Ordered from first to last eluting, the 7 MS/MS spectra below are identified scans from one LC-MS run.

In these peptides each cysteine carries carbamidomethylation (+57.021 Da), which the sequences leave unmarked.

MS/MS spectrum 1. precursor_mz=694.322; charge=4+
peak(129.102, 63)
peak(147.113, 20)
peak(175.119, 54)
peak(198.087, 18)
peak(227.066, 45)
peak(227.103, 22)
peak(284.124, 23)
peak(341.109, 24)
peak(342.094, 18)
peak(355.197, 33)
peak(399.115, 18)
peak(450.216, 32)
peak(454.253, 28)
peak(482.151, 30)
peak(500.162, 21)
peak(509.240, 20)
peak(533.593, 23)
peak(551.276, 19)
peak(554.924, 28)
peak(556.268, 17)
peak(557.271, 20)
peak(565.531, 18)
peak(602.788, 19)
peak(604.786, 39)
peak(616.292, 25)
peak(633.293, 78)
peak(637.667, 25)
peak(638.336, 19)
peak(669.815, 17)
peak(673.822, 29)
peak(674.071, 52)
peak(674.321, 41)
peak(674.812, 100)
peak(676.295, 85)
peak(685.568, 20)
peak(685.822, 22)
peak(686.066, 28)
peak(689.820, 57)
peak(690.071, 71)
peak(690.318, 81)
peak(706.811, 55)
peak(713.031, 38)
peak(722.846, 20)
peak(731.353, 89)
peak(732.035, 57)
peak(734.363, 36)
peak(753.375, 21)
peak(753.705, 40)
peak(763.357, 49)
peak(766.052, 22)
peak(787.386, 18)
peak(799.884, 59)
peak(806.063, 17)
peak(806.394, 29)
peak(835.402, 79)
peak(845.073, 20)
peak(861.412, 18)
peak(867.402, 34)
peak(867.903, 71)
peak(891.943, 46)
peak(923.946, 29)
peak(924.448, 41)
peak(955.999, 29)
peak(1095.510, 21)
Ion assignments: 175.119 = y1, 227.066 = b2-NH3, 284.124 = GPE internal, 341.109 = b3-H2O, 342.094 = b3-NH3, 355.197 = PEK internal, 399.115 = b4-NH3, 450.216 = y7^2+, 454.253 = y4, 500.162 = b5-NH3, 509.240 = y13^3+, 554.924 = y14^3+, 604.786 = y10^2+, 616.292 = y16^3+, 633.293 = y11^2+, 674.812 = y12-CH4SO^2+, 689.820 = p-H2O^4+, 690.071 = p-NH3^4+, 690.318 = p-NH3^4+ 13C, 706.811 = y12^2+, 731.353 = y13-CH4SO^2+, 734.363 = y19^3+, 753.375 = y20^3+, 753.705 = y20^3+ 13C, 763.357 = y13^2+, 806.063 = y22^3+, 806.394 = y22^3+ 13C, 835.402 = y15-CH4SO^2+, 867.402 = y15^2+, 867.903 = y15^2+ 13C, 891.943 = y16-CH4SO^2+, 923.946 = y16^2+, 924.448 = y16^2+ 13C, 1095.510 = b11-NH3
Likeliest peptide: QDDGTGPEKIAHIM[Oxidation]GPPDRCEHAAR
Chance of being right: 99%
Share of listed intensity explained: 62%
Protein: Far upstream element-binding protein 2 (KHSRP, Q92945)
Protein positions: 360-384
Organism: Homo sapiens

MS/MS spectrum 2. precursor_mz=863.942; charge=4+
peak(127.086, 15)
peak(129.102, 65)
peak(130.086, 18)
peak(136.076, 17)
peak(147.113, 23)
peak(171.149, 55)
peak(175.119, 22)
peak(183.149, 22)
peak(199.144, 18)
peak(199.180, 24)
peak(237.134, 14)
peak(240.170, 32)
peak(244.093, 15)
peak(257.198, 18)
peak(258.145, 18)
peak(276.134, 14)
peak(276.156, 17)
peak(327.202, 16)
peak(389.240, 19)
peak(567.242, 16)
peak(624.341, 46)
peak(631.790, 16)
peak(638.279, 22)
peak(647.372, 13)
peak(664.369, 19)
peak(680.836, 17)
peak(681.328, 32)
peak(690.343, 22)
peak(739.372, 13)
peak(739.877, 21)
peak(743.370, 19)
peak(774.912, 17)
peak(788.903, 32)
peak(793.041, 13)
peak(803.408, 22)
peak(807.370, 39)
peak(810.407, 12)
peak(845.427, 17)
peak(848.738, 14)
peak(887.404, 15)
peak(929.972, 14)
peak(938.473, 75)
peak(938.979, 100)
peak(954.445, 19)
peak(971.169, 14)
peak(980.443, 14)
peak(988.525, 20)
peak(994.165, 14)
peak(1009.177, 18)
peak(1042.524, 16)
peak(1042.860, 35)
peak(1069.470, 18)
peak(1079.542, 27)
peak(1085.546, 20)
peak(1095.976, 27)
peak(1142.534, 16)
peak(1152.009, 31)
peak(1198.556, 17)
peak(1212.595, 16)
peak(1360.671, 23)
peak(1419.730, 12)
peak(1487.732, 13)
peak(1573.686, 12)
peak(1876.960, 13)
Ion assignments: 129.102 = y1-H2O, 130.086 = y1-NH3, 147.113 = y1, 171.149 = a2, 199.144 = b2, 258.145 = y2-H2O, 276.156 = y2, 327.202 = b3, 389.240 = y3, 624.341 = y10^2+, 664.369 = y5, 739.372 = b13^2+, 739.877 = b13^2+ 13C, 788.903 = b14^2+, 938.473 = y16^2+, 938.979 = y16^2+ 13C, 1042.524 = y27^3+, 1042.860 = y27^3+ 13C
Likeliest peptide: VVQTDETARKPDHVPISSEDERNAIFQLEK at M+1
Chance of being right: 90%
Share of listed intensity explained: 41%
Protein: Ubiquitin-like modifier-activating enzyme 6 (UBA6, A0AVT1)
Protein positions: 801-830
Organism: Homo sapiens

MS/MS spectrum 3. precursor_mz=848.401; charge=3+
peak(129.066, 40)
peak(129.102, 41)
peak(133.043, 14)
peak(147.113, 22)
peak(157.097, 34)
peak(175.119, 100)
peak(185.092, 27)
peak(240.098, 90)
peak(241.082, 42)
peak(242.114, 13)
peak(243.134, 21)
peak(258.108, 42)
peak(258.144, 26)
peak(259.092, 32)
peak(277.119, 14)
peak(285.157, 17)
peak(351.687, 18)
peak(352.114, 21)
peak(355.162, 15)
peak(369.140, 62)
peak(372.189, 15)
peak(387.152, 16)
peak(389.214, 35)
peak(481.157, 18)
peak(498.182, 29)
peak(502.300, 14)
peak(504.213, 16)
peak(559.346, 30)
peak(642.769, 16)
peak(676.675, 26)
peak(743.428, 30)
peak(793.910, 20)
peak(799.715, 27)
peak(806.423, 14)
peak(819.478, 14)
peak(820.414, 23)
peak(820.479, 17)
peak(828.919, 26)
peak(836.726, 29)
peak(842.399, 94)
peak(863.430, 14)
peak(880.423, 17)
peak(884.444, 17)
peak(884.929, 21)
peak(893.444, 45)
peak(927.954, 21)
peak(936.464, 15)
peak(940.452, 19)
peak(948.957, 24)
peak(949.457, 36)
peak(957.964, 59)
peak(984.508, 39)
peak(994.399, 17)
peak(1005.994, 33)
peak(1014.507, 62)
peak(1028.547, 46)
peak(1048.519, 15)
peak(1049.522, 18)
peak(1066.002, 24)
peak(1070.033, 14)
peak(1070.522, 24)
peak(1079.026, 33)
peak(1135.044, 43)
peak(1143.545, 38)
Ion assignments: 175.119 = y1, 240.098 = b2-H2O, 241.082 = b2-NH3, 243.134 = EL internal, 258.108 = b2, 259.092 = EE internal, 351.687 = y5^2+, 369.140 = b3-H2O, 387.152 = b3, 498.182 = b4-H2O, 820.414 = y13-NH3^2+, 828.919 = y13^2+, 842.399 = p-H2O^3+, 884.444 = y14-H2O^2+, 884.929 = y14-NH3^2+, 893.444 = y14^2+, 948.957 = y15-H2O^2+, 949.457 = y15-NH3^2+, 957.964 = y15^2+, 1005.994 = y16-NH3^2+, 1014.507 = y16^2+, 1070.033 = y17-H2O^2+, 1070.522 = y17-NH3^2+, 1079.026 = y17^2+, 1135.044 = y18-NH3^2+, 1143.545 = y18^2+
Likeliest peptide: EQEELEEALEVERQENEQRR
Chance of being right: 90%
Share of listed intensity explained: 55%
Protein: CDK-activating kinase assembly factor MAT1 (MNAT1, P51948)
Protein positions: 143-162
Organism: Homo sapiens

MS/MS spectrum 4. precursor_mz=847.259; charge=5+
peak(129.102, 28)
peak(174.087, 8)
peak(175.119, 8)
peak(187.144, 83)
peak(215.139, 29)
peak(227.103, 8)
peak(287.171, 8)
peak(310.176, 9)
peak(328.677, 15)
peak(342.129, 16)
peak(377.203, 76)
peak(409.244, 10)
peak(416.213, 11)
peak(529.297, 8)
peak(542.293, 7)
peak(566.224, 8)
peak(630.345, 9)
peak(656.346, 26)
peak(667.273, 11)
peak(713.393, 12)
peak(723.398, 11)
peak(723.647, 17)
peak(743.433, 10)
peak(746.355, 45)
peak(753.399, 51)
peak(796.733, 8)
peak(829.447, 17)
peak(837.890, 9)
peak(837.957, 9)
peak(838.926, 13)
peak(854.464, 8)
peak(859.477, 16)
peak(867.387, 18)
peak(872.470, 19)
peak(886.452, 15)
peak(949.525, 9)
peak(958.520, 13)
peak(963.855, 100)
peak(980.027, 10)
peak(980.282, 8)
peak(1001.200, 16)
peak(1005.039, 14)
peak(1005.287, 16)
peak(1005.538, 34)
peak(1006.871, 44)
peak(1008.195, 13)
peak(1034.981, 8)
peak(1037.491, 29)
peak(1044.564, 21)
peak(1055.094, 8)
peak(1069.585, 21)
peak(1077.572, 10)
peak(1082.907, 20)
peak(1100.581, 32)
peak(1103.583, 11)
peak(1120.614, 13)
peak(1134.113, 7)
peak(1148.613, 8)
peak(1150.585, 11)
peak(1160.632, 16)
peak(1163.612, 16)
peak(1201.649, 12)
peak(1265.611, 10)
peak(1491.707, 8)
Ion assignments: 175.119 = y1, 187.144 = a2, 215.139 = b2, 227.103 = EP internal, 287.171 = TGK internal, 328.677 = y5^2+, 377.203 = y6^2+, 416.213 = TGKE internal, 630.345 = b6, 656.346 = y5, 743.433 = b7, 753.399 = y6, 854.464 = b8-H2O, 859.477 = y21^3+, 872.470 = b8, 963.855 = y24^3+, 1006.871 = y25^3+, 1044.564 = y26^3+, 1082.907 = y27^3+, 1100.581 = b10, 1103.583 = b28^3+, 1163.612 = y29^3+
Likeliest peptide: TLTGKEIEIDIEPTDKVERIKERVEEKEGIPPQQQR at M+1
Chance of being right: 90%
Share of listed intensity explained: 52%
Protein: Ubiquitin-like protein NEDD8 (NEDD8, Q15843)
Protein positions: 7-42
Organism: Homo sapiens

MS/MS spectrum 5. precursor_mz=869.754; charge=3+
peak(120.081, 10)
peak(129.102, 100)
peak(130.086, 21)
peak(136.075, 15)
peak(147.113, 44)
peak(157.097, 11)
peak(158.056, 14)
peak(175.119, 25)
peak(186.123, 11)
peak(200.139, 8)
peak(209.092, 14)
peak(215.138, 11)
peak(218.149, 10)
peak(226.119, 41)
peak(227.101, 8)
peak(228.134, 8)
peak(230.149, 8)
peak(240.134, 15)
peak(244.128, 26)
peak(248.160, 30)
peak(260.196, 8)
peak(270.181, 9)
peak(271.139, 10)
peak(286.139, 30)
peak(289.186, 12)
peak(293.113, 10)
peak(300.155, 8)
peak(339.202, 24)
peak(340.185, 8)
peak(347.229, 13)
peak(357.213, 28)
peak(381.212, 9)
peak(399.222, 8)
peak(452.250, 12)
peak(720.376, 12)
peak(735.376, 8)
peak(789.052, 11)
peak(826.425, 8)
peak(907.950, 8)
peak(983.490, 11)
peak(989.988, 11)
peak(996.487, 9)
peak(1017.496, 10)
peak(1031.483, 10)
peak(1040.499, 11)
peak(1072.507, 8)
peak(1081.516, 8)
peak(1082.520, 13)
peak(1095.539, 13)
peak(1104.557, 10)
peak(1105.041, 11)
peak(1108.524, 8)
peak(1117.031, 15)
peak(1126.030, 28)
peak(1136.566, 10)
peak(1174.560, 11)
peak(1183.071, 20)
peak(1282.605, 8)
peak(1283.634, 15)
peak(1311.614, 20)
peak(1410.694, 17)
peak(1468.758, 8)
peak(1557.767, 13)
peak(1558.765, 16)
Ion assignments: 120.081 = imm(F), 129.102 = y1-H2O, 130.086 = y1-NH3, 136.075 = imm(Y), 147.113 = y1, 226.119 = b2-H2O, 227.101 = b2-NH3, 244.128 = b2, 260.196 = y2, 339.202 = b3-H2O, 340.185 = b3-NH3, 357.213 = b3, 907.950 = y15^2+, 1082.520 = y18^2+, 1095.539 = y9, 1117.031 = y19-H2O^2+, 1126.030 = y19^2+, 1174.560 = b20^2+, 1311.614 = y11, 1410.694 = y12, 1557.767 = y13, 1558.765 = y13 13C
Likeliest peptide: DKLSGEYEKFVSEDDRNSFTLK
Chance of being right: 90%
Share of listed intensity explained: 50%
Protein: Heat shock 70 kDa protein 4 (HSPA4, P34932)
Protein positions: 630-651
Organism: Homo sapiens

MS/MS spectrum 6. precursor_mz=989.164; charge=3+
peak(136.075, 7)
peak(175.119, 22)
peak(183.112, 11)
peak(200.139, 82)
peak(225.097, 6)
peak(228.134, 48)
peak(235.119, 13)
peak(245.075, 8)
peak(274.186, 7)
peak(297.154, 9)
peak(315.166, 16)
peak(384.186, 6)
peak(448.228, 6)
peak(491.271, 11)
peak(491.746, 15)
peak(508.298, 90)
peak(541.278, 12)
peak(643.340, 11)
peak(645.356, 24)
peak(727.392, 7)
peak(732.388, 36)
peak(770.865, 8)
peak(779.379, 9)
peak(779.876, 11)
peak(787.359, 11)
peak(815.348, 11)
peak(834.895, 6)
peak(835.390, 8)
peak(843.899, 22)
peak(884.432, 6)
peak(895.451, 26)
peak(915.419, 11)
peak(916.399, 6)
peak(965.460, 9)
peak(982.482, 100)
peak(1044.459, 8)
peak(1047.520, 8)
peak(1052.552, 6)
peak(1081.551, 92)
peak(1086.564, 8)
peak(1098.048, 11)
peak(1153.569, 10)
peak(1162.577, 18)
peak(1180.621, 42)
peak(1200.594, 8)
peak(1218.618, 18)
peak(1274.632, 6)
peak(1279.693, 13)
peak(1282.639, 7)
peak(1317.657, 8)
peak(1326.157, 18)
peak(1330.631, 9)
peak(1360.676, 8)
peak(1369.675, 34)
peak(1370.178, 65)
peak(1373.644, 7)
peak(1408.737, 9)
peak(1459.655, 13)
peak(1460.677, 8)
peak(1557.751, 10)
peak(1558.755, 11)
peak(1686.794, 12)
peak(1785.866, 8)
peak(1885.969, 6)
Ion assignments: 136.075 = imm(Y), 175.119 = y1, 200.139 = a2, 225.097 = SH internal, 228.134 = b2, 235.119 = HP internal, 245.075 = ED internal, 274.186 = y2, 297.154 = b3-H2O, 315.166 = b3, 384.186 = b4-H2O, 448.228 = y7^2+, 491.271 = y4-NH3, 491.746 = y8^2+, 508.298 = y4, 541.278 = y9^2+, 643.340 = b6, 645.356 = y5, 732.388 = y6, 770.865 = b14-NH3^2+, 779.379 = b14^2+, 779.876 = b14^2+ 13C, 834.895 = b15-H2O^2+, 835.390 = b15-NH3^2+, 843.899 = b15^2+, 884.432 = b16-H2O^2+, 895.451 = y7, 965.460 = y8-NH3, 982.482 = y8, 1047.520 = y18^2+, 1081.551 = y9, 1098.048 = y19^2+, 1153.569 = y20-NH3^2+, 1180.621 = y10, 1200.594 = b11, 1218.618 = y21^2+, 1279.693 = y11, 1282.639 = y22^2+, 1317.657 = y23-NH3^2+, 1326.157 = y23^2+, 1360.676 = y24-H2O^2+, 1369.675 = y24^2+, 1370.178 = y24^2+ 13C, 1408.737 = y12, 1557.751 = b14, 1558.755 = b14 13C, 1686.794 = b15, 1785.866 = b16
Likeliest peptide: NLSSQLQTGRDLEDEVVVSYSHPHVR
Chance of being right: 99%
Share of listed intensity explained: 88%
Protein: Midasin (MDN1, Q9NU22)
Protein positions: 3269-3294
Organism: Homo sapiens

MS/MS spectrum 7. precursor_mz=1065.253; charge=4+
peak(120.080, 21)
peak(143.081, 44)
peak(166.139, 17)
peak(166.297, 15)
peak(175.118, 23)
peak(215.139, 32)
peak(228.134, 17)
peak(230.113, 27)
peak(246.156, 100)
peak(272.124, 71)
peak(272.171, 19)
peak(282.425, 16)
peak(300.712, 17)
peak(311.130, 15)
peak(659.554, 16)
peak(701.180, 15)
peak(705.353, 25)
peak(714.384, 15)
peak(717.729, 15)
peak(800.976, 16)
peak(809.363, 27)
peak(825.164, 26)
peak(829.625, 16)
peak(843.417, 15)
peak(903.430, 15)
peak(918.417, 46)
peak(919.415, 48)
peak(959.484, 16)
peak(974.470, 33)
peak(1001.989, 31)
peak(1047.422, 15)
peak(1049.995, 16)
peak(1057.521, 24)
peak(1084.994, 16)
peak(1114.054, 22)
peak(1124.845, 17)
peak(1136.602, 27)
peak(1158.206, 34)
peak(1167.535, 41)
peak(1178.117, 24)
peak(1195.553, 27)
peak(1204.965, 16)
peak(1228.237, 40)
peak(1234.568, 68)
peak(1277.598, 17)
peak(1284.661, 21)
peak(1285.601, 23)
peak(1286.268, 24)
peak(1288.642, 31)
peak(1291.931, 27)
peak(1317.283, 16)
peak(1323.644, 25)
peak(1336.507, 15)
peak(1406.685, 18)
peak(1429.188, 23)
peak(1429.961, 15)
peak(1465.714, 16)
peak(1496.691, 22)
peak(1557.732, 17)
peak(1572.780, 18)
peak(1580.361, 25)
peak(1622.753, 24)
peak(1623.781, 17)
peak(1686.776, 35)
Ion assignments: 120.080 = imm(F), 143.081 = b2, 175.118 = y1, 272.124 = b3, 272.171 = y2, 903.430 = y7, 974.470 = y8, 1124.845 = y28^3+, 1195.553 = b32^3+, 1496.691 = y13, 1557.732 = y26^2+, 1686.776 = y28^2+
Likeliest peptide: AAELTATQVEEEEEEEDFRKKLNAGYSNTATEWSQPR at M+1
Chance of being right: 90%
Share of listed intensity explained: 21%
Protein: WD repeat and HMG-box DNA-binding protein 1 (WDHD1, O75717)
Protein positions: 820-856
Organism: Homo sapiens

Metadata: Taxonomy: Homo sapiens. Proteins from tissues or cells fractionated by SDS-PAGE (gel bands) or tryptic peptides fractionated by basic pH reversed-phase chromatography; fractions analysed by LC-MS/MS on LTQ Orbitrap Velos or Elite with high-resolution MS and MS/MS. The sample: clinical group: histologically normal; time: fetal; material: ovary; extract: basic reversed-phase peptide fractionation; method: basic reversed-phase fractionation, LTQ Orbitrap Elite; fraction: 05. Cleaved with trypsin. Tandem mass spectra were obtained by HCD.